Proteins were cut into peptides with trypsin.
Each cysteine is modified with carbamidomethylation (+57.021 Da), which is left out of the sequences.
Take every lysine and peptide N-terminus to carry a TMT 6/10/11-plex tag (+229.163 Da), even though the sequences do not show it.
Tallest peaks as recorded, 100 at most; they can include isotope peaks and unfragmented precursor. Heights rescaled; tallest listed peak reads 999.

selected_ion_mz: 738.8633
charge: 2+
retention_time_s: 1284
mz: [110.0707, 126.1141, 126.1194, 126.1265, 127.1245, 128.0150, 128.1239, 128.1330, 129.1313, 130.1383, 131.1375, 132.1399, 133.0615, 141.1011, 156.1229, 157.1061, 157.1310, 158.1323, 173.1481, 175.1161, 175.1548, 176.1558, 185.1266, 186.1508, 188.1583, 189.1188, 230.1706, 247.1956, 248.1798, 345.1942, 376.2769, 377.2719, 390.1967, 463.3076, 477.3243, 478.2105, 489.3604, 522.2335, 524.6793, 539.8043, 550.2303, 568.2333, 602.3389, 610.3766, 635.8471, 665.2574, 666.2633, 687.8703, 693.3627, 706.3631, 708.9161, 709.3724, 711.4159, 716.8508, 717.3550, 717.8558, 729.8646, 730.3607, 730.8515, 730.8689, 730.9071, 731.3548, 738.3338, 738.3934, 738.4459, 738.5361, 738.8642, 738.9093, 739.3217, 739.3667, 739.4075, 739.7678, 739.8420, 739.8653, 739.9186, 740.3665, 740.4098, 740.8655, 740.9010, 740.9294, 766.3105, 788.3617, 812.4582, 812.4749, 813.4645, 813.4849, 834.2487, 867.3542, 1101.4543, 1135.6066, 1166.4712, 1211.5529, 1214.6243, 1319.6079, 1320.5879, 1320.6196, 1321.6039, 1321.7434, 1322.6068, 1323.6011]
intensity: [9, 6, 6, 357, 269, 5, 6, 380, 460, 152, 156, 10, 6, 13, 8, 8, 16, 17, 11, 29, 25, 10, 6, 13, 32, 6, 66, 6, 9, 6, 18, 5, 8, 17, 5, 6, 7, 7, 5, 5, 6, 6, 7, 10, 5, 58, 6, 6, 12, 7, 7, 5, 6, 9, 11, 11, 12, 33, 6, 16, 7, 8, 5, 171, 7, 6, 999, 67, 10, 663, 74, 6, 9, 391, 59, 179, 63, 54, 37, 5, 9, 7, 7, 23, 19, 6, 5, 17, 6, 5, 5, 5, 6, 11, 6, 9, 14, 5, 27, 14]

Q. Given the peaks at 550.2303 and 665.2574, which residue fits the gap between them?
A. The spacing comes out at 115.0271. That corresponds to aspartate (D), residue mass 115.0269.

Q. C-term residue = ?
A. Residue: lysine (K).

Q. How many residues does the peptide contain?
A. The peptide has 8 residues.

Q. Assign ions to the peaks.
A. 376.2769 -> y1 +K | 463.3076 -> y2 +S | 610.3766 -> y3 +F | 711.4159 -> y4 +T | 812.4749 -> y5 +T | 390.1967 -> b1 +C | 550.2303 -> b2 +C | 665.2574 -> b3 +D | 766.3105 -> b4 +T | 867.3542 -> b5 +T | 1101.4543 -> b7 +FS | 522.2335 -> a2 | 729.8646 -> p-H2O++ | 730.3607 -> p-NH3++ | 738.8642 -> p++ | 230.1706 -> intact tag | 126.1194 -> reporter ion | 126.1265 -> reporter ion | 127.1245 -> reporter ion | 128.1239 -> reporter ion | 128.1330 -> reporter ion | 129.1313 -> reporter ion | 130.1383 -> reporter ion | 131.1375 -> reporter ion | 132.1399 -> reporter ion 13C | 666.2633 -> b3 13C | 730.8689 -> p-NH3++ 13C | 739.3667 -> p++ 13C | 813.4849 -> y5 13C

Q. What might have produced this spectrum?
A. CCDTTFSK, 0.99